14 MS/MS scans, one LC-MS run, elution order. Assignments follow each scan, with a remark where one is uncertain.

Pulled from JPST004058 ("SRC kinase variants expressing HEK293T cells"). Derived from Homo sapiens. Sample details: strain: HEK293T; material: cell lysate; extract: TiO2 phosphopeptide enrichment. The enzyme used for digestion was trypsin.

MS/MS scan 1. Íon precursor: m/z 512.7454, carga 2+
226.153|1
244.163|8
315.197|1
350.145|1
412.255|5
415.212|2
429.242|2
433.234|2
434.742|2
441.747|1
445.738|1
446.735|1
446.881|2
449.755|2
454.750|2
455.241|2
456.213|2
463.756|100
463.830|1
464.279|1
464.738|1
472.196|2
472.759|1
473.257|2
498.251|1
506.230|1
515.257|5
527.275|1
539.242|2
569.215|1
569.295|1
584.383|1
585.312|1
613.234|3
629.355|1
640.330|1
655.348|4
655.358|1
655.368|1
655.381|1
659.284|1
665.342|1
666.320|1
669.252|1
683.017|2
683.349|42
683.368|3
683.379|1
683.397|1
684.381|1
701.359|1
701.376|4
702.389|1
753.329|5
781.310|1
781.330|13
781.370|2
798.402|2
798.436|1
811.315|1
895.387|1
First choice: S(+79.97)RSTTPAPK
How sure: fairly confident, 95%
Elemental formula: C39H70N13O17P
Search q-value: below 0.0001
Residues whose order the peaks leave open: S3-T5, P8-K9
Assignments:
* 226.153 = y2-H2O+
* 244.163 = y2+
* 315.197 = y3+
* 412.255 = y4+
* 429.242 = y8++
* 463.756 = precursor-H3PO4++
* 515.257 = b5-H3PO4+
* 613.234 = b5+
* 683.349 = b7-H3PO4+
* 683.368 = y7-H2O+
* 701.376 = y7+
* 753.329 = a7+
* 781.330 = b7+

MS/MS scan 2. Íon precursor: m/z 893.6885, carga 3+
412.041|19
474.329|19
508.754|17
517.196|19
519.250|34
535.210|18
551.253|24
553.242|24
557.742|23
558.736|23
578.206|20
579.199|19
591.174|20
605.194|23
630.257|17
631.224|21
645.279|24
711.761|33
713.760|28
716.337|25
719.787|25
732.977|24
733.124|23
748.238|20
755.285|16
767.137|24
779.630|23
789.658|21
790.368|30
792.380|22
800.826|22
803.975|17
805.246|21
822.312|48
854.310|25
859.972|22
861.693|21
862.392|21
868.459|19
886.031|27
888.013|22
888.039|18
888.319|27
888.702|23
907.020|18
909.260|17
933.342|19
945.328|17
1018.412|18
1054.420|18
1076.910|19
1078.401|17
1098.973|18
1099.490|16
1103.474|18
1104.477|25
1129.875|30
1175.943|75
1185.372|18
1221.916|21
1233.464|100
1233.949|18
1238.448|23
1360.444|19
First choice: TLNGGSDAQDGNQPQHNGES(+79.97)NEDSK
How sure: tentative, 40%
Competing matches: TLNGGSDAQDGNQPQHNGESNEDS(+79.97)K - doubtful, 20%; other - tentative, 40%
The site of the modification is ambiguous.
Assignments (top candidate):
* 645.279 = b7+
* 822.312 = y23+++
* 888.013 = precursor-NH3+++
* 945.328 = y8+
* 1175.943 = y22++

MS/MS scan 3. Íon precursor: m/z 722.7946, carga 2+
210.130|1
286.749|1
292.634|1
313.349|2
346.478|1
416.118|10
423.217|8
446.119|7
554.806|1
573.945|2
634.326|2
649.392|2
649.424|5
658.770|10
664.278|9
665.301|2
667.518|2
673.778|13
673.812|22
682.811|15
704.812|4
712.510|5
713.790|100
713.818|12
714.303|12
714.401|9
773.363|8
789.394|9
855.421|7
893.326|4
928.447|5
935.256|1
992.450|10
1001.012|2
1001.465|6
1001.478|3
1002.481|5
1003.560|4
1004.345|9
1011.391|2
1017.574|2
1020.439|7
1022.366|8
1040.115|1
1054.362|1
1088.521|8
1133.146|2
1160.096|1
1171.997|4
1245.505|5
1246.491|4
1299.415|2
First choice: EAY(+79.97)PDHTQFEK
How sure: fairly confident, 90%
Elemental formula: C61H86N15O24P
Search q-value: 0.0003
Residues whose order the peaks leave open: E1-Y3, P4-D5, H6-Q8, F9-K11
Assignments:
* 416.118 = a3+
* 423.217 = y3+
* 634.326 = y5-H2O+
* 673.812 = precursor-H3PO4++
* 713.790 = precursor-H2O++
* 789.394 = y6+
* 1001.465 = y8+
* 1004.345 = b8-H2O+
* 1022.366 = b8+

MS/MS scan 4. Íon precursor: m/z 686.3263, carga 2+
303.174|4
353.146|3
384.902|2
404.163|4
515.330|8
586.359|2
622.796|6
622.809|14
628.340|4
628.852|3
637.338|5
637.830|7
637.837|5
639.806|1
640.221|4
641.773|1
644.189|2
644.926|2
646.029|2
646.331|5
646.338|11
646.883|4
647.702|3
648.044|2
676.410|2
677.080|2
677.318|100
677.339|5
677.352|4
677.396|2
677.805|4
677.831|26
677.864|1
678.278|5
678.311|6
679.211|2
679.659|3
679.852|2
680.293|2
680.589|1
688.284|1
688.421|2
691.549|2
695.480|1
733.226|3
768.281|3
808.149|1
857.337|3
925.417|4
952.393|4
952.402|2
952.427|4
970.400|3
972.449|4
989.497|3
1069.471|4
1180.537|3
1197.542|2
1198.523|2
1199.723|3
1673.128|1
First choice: EREY(+79.97)QALVQR
How sure: confident, 99%
Elemental formula: C55H91N18O21P
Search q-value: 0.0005
Residues whose order the peaks leave open: E1-Q5
Assignments:
* 303.174 = y2+
* 515.330 = y4+
* 586.359 = y5+
* 637.338 = precursor-H3PO4++
* 637.837 = precursor-H3PO4++ 13C
* 640.221 = b4-H2O+
* 677.318 = precursor-H2O++
* 677.805 = precursor-NH3++
* 768.281 = b5-H2O+
* 952.393 = b7-H2O+
* 970.400 = b7+
* 1069.471 = b8+
* 1197.542 = b9+

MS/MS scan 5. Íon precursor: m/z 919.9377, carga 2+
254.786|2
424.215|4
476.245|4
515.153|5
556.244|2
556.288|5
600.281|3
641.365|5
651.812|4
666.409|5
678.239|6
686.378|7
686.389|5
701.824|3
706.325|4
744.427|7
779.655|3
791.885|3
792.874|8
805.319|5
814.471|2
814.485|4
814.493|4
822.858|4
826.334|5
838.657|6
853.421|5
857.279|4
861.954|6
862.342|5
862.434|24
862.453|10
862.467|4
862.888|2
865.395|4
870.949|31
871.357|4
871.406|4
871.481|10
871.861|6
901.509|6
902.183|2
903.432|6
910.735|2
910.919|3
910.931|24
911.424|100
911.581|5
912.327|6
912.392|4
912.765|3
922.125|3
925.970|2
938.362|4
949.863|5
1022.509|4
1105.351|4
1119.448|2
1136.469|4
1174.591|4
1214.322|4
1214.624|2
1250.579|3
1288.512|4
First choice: QQS(+79.97)IAGSADSKPIDVSR
How sure: leaning, 65%
Competing matches: QQSIAGS(+79.97)ADSKPIDVSR - doubtful, 25%
The site of the modification is ambiguous.
Assignments (top candidate):
* 476.245 = y4+
* 686.378 = y6+
* 791.885 = y15++
* 805.319 = b8-H2O+
* 814.485 = y7+
* 870.949 = precursor-H3PO4++
* 901.509 = y8+
* 910.931 = precursor-H2O++
* 911.424 = precursor-NH3++
* 938.362 = b9+
* 1136.469 = b11-NH3+
* 1174.591 = y11+
* 1214.624 = y12-NH3+

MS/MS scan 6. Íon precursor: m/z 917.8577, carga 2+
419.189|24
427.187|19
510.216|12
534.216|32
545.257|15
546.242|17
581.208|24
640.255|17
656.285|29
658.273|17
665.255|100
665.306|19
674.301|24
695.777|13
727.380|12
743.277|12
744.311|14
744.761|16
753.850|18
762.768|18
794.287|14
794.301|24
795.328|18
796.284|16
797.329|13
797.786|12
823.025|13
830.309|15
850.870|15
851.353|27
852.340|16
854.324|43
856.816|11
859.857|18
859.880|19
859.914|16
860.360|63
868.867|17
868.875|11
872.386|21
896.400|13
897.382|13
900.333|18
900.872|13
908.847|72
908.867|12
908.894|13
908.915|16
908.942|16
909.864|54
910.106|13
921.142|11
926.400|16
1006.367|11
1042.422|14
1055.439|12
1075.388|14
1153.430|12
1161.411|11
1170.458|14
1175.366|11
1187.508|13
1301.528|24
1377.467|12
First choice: QLSESESS(+79.97)LEMDDER
How sure: leaning, 75%
Competing matches: QLSESES(+79.97)SLEMDDER - doubtful, 20%
The site of the modification is ambiguous.
Assignments (top candidate):
* 419.189 = y3+
* 534.216 = y4+
* 545.257 = b5+
* 581.208 = y9++
* 640.255 = y11-H3PO4++
* 656.285 = b6-H2O+
* 665.255 = y5+
* 674.301 = b6+
* 744.311 = b7-NH3+
* 744.761 = y12-H2O++
* 794.301 = y6+
* 868.867 = precursor-H3PO4++
* 908.847 = precursor-H2O++
* 1153.430 = b10-NH3+
* 1161.411 = y9+
* 1170.458 = b10+

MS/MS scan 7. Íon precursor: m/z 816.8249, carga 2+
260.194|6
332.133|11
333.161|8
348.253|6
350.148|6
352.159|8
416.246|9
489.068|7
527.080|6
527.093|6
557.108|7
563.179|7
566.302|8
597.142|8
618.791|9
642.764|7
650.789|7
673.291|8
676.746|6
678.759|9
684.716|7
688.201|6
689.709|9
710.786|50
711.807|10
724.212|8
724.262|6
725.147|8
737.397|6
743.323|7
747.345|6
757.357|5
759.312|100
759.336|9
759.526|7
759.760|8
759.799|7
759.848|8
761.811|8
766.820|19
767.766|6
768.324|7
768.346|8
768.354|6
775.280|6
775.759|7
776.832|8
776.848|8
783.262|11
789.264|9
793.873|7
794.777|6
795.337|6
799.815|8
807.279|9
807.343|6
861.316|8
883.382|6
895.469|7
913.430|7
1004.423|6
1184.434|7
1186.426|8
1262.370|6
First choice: DPHVDC(+57.02)Y(+79.97)TMSSIK
How sure: fairly confident, 90%
Elemental formula: C65H102N17O26PS2
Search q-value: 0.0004
Residues whose order the peaks leave open: D5-C6, Y7-S11, I12-K13
Assignments:
* 260.194 = y2+
* 332.133 = b3-H2O+
* 350.148 = b3+
* 352.159 = internal HVD
* 416.246 = y4-H2O+
* 710.786 = y11++
* 724.262 = b6+
* 759.312 = y12++
* 1184.434 = y9+

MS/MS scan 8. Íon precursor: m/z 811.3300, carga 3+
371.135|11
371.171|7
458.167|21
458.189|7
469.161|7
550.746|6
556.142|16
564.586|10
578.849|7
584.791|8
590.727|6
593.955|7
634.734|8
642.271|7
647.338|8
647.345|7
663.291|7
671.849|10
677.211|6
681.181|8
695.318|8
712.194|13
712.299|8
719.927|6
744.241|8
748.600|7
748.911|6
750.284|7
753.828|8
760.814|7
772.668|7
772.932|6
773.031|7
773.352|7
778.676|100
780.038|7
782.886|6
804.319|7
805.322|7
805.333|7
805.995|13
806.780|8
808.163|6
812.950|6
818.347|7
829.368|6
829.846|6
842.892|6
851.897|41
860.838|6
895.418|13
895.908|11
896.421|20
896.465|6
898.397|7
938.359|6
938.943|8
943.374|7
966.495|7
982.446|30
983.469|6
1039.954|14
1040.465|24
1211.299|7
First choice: S(+79.97)WDSSSPVDRPEPEAAS(+79.97)PTTR
How sure: fairly confident, 85%
Competing matches: S(+79.97)WDSSSPVDRPEPEAASPT(+79.97)TR - doubtful, 10%; S(+79.97)WDSSSPVDRPEPEAASPTT(+79.97)R - doubtful, 5%
The site of the modification is ambiguous.
Elemental formula: C95H148N28O43P2
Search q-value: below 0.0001
Residues whose order the peaks leave open: S1-W2, P7-V8, D9-P13, E14-A15, A16-R21
Assignments (top candidate):
* 371.135 = b3-H3PO4+
* 458.167 = b4-H3PO4+
* 556.142 = b4+
* 590.727 = b10-NH3++
* 647.338 = y12-H3PO4++
* 663.291 = b12-H3PO4++
* 712.194 = b6-H2O+
* 712.299 = y6+
* 753.828 = y13++
* 760.814 = b13++
* 778.676 = precursor-H3PO4+++
* 805.333 = precursor-H2O+++
* 842.892 = y15-H2O++
* 851.897 = y15++
* 860.838 = b15++
* 895.418 = y16++
* 938.943 = y17++
* 943.374 = b9-H3PO4+
* 982.446 = y18++
* 1039.954 = y19++
* 1040.465 = y19++ 13C

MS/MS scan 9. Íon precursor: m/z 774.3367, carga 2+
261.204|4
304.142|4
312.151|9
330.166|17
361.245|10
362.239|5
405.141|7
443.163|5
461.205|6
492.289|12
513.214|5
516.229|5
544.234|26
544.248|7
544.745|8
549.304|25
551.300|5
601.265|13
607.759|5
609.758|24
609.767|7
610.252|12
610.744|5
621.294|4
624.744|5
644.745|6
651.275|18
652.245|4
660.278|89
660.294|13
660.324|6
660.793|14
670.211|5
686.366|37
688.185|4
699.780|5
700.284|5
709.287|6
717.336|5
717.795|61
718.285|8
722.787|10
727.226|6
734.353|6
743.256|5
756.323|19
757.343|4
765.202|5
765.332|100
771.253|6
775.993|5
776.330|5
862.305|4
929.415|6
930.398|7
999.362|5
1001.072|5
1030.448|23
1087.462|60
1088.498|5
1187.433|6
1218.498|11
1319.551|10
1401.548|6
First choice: IDTMGTY(+79.97)HGMTLK
How sure: confident, 99%
Elemental formula: C63H103N16O23PS2
Residues whose order the peaks leave open: T6-Y7
Assignments:
* 312.151 = b3-H2O+
* 330.166 = b3+
* 361.245 = y3+
* 405.141 = internal DTMG
* 461.205 = b4+
* 492.289 = y4+
* 544.234 = y9++
* 549.304 = y5+
* 601.265 = b6-H2O+
* 609.758 = y10++
* 644.745 = b11++
* 651.275 = y11-H2O++
* 660.278 = y11++
* 686.366 = y6+
* 709.287 = y12-NH3++
* 717.795 = y12++
* 765.332 = precursor-H2O++
* 862.305 = b7+
* 999.362 = b8+
* 1030.448 = y8+
* 1087.462 = y9+
* 1187.433 = b10+
* 1218.498 = y10+
* 1319.551 = y11+
* 1401.548 = b12+

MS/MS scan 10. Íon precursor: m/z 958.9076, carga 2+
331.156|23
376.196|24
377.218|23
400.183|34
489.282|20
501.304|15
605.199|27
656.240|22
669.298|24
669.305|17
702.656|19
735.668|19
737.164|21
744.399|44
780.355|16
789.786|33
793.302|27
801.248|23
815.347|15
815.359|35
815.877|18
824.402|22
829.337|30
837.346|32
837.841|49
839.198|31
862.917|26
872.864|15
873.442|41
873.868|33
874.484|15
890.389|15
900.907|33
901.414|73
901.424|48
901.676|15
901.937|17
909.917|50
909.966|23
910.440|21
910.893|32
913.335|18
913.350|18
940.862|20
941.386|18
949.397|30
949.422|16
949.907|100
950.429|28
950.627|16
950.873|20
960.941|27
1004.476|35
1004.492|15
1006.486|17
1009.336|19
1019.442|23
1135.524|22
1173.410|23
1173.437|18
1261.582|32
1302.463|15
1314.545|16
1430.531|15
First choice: ATASS(+79.97)SAQEMEQQLAER
How sure: tentative, 45%
Competing matches: ATASSS(+79.97)AQEMEQQLAER - tentative, 45%; ATAS(+79.97)SSAQEMEQQLAER - doubtful, 10%
The site of the modification is ambiguous.
Assignments (top candidate):
* 400.183 = b5-H3PO4+
* 744.399 = y6+
* 815.347 = b9-H3PO4+
* 837.346 = y14++
* 837.841 = y14++ 13C
* 872.864 = y15++
* 873.442 = y7+
* 909.917 = precursor-H3PO4++
* 913.335 = b9+
* 949.907 = precursor-H2O++
* 1004.476 = y8+
* 1173.410 = b11+
* 1261.582 = y10+

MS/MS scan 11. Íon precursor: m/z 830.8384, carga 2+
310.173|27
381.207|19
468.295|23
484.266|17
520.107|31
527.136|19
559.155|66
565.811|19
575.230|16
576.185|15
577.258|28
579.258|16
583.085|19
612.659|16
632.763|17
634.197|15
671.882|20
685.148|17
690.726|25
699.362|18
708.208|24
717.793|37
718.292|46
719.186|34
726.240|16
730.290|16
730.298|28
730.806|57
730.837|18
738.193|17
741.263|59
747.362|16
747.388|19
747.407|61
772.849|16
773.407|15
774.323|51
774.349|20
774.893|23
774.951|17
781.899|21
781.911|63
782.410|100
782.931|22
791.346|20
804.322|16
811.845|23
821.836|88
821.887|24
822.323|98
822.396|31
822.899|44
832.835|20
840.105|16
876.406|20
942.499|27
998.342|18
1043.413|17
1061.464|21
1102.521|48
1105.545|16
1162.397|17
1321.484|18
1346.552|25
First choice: NSNY(+79.97)C(+57.02)LPSYTAYK
How sure: fairly confident, 90%
Elemental formula: C70H102N17O26PS
Residues whose order the peaks leave open: N1-S2, N3-Y4, L6-T10, Y12-K13
Assignments:
* 310.173 = y2+
* 381.207 = y3+
* 559.155 = b4+
* 719.186 = b5+
* 730.298 = y11++
* 821.836 = precursor-H2O++
* 822.323 = precursor-NH3++
* 942.499 = y8+
* 998.342 = b8-H2O+
* 1102.521 = y9+
* 1162.397 = b9-NH3+

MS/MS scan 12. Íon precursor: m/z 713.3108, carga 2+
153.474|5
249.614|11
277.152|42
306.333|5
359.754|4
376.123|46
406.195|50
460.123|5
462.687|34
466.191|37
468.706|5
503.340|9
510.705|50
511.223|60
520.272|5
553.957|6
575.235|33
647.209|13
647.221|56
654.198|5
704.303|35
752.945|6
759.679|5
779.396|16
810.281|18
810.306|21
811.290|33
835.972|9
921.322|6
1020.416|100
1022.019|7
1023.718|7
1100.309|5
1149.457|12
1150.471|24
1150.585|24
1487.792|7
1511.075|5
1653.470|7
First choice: YLEPLYNDY(+79.97)R
How sure: fairly confident, 90%
Elemental formula: C63H89N14O22P
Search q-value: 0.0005
Residues whose order the peaks leave open: Y1-L2, P4-L5, N7-R10
Assignments:
* 277.152 = b2+
* 406.195 = b3+
* 510.705 = y7++
* 575.235 = y8++
* 647.221 = y4+
* 704.303 = precursor-H2O++
* 779.396 = b6+
* 810.281 = y5+
* 1020.416 = y7+
* 1149.457 = y8+

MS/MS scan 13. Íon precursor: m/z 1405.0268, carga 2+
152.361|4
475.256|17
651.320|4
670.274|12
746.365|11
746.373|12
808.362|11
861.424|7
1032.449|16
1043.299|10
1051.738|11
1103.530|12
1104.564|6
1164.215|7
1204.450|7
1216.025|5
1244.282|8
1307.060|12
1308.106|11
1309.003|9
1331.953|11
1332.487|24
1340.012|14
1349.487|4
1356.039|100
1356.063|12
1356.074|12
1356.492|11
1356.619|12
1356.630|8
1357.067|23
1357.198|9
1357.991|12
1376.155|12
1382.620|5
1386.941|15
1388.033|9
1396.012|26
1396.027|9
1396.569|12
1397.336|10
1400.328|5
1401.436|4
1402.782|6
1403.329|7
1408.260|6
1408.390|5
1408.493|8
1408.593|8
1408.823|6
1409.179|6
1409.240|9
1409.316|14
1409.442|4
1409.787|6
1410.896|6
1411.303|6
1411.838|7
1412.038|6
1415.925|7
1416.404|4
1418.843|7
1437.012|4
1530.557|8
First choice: NTFTAWSDEES(+79.97)DY(+79.97)EIDDRDVNK
How sure: doubtful, 35%
Competing matches: NT(+79.97)FTAWSDEESDY(+79.97)EIDDRDVNK - doubtful, 5%; NTFTAWS(+79.97)DEESDY(+79.97)EIDDRDVNK - doubtful, 5%; other - tentative, 55%
The site of the modification is ambiguous.
Assignments (top candidate):
* 475.256 = y4+
* 746.373 = y6+
* 808.362 = b7+
* 1103.530 = y9+
* 1331.953 = b21++
* 1356.039 = precursor-H3PO4++
* 1396.027 = precursor-H2O++

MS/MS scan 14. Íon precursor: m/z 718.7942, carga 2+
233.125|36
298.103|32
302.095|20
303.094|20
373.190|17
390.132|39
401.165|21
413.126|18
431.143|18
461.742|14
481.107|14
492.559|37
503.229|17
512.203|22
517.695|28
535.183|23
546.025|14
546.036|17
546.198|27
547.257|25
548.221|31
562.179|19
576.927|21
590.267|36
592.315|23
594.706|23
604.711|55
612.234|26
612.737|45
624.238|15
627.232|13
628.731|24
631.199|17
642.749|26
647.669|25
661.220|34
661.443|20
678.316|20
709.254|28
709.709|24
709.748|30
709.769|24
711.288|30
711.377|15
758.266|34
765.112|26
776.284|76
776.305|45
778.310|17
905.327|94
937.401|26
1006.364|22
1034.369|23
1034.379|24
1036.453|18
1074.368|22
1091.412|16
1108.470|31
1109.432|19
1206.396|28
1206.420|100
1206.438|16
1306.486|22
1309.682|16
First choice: RSS(+79.97)FSMEEGDVL
How sure: tentative, 45%
Competing matches: RS(+79.97)SFSMEEGDVL - tentative, 40%; RSSFS(+79.97)MEEGDVL - doubtful, 15%
The site of the modification is ambiguous.
Assignments (top candidate):
* 390.132 = internal MEE
* 431.143 = internal EEGD
* 546.198 = b9++
* 594.706 = b10-H2O++
* 627.232 = b5-H2O+
* 758.266 = b6-H2O+
* 776.284 = b6+
* 905.327 = b7+
* 1034.369 = b8+
* 1074.368 = b9-NH3+
* 1206.420 = b10+